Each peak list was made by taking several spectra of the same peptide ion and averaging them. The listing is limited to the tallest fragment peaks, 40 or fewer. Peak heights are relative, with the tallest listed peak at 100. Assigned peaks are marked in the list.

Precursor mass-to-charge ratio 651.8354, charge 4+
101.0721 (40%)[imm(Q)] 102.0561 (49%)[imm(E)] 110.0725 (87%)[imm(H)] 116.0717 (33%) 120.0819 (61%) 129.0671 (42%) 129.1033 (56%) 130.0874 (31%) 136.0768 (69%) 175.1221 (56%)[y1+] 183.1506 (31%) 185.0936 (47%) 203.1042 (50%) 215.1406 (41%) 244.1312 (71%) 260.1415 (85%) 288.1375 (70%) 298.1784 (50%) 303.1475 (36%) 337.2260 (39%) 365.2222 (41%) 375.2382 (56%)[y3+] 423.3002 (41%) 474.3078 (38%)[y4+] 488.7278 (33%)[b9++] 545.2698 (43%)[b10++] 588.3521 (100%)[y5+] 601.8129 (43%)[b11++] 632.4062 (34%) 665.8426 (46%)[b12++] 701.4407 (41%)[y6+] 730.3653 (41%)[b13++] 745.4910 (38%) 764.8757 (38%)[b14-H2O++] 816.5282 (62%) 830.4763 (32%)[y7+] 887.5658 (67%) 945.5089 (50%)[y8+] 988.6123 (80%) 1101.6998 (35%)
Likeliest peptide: MANHPRPGDIIQESLDELNVSLR
Confidence: high
Intensity explained: 40%
Protein's organism: Escherichia coli
Residues the ladder does not order: M1-D9, S14-L15, S21-L22

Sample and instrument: The sample was obtained from Escherichia coli. Acquired with HCD fragmentation.